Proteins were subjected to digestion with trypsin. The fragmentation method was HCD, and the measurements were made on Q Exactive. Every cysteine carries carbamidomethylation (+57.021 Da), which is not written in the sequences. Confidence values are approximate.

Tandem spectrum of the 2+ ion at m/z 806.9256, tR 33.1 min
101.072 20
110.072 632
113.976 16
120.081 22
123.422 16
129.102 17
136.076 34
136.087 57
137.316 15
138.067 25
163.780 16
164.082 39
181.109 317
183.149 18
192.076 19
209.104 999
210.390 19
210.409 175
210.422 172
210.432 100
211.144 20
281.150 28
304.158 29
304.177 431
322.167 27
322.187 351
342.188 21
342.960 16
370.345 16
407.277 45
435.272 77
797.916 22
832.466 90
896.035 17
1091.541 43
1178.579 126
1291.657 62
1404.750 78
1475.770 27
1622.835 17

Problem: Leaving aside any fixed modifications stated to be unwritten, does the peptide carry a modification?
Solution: None to report.

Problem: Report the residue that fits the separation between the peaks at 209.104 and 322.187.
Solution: Taking the difference yields 113.083, in agreement with leucine or isoleucine (L/I), residue mass 113.084.

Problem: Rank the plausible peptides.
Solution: HALISGSDQGRPLYV
Estimated probability: 99%

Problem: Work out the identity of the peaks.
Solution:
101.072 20 Q immonium
110.072 632 H immonium
113.976 16 none
120.081 22 none
123.422 16 none
129.102 17 none
136.076 34 Y immonium
136.087 57 none
137.316 15 none
138.067 25 none
163.780 16 none
164.082 39 none
181.109 317 a2
183.149 18 internal-PL-CO
192.076 19 none
209.104 999 b2
210.390 19 none
210.409 175 none
210.422 172 none
210.432 100 none
211.144 20 internal-PL
281.150 28 y2
304.158 29 none
304.177 431 b3-H2O
322.167 27 none
322.187 351 b3
342.188 21 internal-QGR
342.960 16 none
370.345 16 none
407.277 45 a4
435.272 77 b4
797.916 22 precursor-H2O++
832.466 90 y7
896.035 17 none
1091.541 43 y10
1178.579 126 y11
1291.657 62 y12
1404.750 78 y13
1475.770 27 y14
1622.835 17 none

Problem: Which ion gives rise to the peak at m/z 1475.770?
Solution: The peak at m/z 1475.770 is the ion y14, which here means the last 14 residues (ALISGSDQGRPLYV), charge 1+.